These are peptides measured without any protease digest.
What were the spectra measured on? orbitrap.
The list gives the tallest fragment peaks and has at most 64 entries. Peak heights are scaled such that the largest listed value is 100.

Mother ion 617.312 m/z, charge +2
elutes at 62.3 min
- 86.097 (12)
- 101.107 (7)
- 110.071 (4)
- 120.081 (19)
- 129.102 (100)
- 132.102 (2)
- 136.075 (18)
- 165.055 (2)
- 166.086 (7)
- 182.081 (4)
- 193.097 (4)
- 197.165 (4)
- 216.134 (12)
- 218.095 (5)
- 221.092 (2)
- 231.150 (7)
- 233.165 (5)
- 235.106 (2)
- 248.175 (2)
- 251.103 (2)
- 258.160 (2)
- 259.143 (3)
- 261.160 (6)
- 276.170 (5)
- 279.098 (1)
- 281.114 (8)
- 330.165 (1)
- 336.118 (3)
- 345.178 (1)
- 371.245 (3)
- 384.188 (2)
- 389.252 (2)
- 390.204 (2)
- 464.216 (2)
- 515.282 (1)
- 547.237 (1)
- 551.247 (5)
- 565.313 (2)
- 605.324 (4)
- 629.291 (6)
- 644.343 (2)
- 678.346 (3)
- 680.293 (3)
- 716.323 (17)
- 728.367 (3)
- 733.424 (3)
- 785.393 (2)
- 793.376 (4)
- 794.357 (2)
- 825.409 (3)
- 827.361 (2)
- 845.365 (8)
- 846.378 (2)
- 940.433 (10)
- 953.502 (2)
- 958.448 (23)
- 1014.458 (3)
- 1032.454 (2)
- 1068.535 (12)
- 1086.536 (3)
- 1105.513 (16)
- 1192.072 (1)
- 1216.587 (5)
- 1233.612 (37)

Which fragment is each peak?
166.086: y1 +F
281.114: y2 +D
629.291: y5 +KGY
716.323: y6 +S
845.365: y7 +E
958.448: y8 +L
1105.513: y9 +F
276.170: b2 +KF
389.252: b3 +L
605.324: b5 +ES
733.424: b6 +K
953.502: b8 +GY
1068.535: b9 +D
827.361: y7-H2O
940.433: y8-H2O
258.160: b2-H2O
259.143: b2-NH3
371.245: b3-H2O
101.107: a1
248.175: a2
1233.612: p
193.097: int. GY-CO
216.134: int. SK
221.092: int. GY
233.165: int. FL-CO
251.103: int. YD-CO
261.160: int. FL
279.098: int. YD
330.165: int. LES
336.118: int. GYD
345.178: int. ESK
390.204: int. FLE
86.097: L/I immonium
120.081: F immonium
136.075: Y immonium

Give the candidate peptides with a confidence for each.
KFLESKGYDF (prob. 0.99)

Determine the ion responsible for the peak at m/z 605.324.
What appears at m/z 605.324 is b5, namely the first 5 residues (KFLES), charge 1+.

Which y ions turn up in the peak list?
y1, y2, y5, y6, y7, y8 and y9.

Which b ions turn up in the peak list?
b2, b3, b5, b6, b8 and b9.